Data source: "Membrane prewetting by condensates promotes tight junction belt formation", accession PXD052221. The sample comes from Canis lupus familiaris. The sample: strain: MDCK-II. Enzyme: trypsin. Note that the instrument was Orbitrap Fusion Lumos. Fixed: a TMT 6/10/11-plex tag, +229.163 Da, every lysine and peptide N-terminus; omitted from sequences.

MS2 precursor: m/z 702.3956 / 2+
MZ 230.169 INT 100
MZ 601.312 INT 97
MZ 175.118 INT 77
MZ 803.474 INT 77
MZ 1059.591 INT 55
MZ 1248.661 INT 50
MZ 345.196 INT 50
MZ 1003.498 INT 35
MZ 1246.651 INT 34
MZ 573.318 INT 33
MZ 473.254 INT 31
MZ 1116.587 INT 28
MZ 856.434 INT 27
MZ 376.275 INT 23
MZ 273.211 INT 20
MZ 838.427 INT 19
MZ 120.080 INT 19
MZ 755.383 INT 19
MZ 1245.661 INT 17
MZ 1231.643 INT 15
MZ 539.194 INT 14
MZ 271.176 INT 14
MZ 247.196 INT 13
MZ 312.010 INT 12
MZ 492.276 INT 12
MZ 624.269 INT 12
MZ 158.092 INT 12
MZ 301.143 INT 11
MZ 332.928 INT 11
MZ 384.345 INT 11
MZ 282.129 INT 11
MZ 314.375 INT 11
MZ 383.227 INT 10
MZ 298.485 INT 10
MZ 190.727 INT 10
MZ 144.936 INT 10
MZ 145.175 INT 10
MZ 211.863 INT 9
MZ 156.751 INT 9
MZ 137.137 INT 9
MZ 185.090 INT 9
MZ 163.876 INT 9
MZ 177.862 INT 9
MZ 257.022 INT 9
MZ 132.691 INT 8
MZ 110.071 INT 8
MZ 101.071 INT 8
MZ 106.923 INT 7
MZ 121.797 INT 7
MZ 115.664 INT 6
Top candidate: DQQPGTFLLR - high, 99%
PTMs: only the fixed ones | Molecular formula: C60[13C]4H103N16[15N]O18 | Precursor error: -0.4 ppm | Bonds covered: 8 of 9 | Protein: Signal transducer and activator of transcription (STAT1, A0A8C0SP80) | Position in protein: 593-602 | Organism: Canis lupus
Annotated peaks:
- y(1), 175.118
- y(7), 803.474
- y(9), 1059.591
- b(1), 345.196
- b(2), 473.254
- b(3), 601.312
- b(5), 755.383
- b(6), 856.434
- b(7), 1003.498
- b(8), 1116.587
- y(1)-NH3, 158.092
- y(2)-NH3, 271.176
- b(6)-H2O, 838.427
- a(3), 573.318
- Imm-Q, 101.071
- Imm-F, 120.080
- intact tag, 230.169